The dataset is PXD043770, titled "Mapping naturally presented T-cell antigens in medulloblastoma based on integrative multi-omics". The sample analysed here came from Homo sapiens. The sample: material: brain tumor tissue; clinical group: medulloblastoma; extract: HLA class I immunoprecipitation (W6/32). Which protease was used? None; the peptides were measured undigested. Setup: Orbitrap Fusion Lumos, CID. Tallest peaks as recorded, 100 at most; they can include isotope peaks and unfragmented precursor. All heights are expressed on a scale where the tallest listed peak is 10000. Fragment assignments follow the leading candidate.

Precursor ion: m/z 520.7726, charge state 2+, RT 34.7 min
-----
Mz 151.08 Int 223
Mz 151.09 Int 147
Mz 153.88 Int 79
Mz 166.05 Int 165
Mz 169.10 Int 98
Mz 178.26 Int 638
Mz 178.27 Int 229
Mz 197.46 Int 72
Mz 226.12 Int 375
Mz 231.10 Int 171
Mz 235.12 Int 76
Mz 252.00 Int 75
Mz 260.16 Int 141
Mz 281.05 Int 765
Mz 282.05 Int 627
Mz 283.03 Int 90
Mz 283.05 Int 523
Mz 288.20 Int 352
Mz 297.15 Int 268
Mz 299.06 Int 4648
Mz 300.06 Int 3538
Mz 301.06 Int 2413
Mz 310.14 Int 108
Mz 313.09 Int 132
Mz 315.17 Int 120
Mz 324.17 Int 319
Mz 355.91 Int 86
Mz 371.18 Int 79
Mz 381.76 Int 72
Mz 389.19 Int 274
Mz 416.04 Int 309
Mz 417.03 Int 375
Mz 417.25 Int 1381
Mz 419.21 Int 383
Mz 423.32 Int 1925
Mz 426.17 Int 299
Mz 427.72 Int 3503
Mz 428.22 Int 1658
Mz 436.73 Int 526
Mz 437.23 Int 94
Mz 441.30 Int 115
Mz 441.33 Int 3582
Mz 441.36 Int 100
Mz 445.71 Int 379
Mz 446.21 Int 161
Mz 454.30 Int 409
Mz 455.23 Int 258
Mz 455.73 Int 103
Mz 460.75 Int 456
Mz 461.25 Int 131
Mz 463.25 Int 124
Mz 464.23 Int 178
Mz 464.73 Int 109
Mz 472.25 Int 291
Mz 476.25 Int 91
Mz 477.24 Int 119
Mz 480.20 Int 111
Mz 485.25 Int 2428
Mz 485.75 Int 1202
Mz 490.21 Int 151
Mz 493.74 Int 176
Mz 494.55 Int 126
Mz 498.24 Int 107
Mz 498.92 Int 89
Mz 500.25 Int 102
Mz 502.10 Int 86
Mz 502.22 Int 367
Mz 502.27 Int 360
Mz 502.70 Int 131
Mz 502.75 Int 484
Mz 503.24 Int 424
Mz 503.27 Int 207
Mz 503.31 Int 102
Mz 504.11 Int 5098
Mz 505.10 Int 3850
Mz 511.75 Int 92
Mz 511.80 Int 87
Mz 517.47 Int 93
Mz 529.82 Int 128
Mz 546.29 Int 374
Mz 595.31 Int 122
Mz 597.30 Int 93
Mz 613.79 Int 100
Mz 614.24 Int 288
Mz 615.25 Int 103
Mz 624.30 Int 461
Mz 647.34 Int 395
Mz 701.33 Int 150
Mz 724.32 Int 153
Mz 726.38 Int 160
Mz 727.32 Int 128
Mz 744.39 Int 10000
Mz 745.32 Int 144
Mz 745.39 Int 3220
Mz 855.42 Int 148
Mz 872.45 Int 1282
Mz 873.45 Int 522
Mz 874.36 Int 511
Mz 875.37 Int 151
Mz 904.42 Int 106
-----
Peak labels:
b2-H2O	151.09
b2	169.10
internal PQ	226.12
internal TE	231.10
y2	288.20
b3	297.15
y5-H2O++	315.17
y5++	324.17
y3	417.25
y7-H2O++	427.72
y7-H2O++ iso1	428.22
y7++	436.73
y7++ iso1	437.23
b8++	455.23
b8++ iso1	455.73
y8-H2O++	476.25
b5-H2O	477.24
y8++	485.25
y8++ iso1	485.75
y4	546.29
b6	624.30
y5	647.34
y6-H2O	726.38
y6	744.39
y6 iso1	745.39
y7-NH3	855.42
y7	872.45
y7 iso1	873.45
Proposed peptides:
  APQPTEERL [very strong]
Modifications: none
Intensity explained: 43%
Bonds covered: 8 of 8
Taxon: Homo sapiens
Measured neutral mass: 1039.531 Da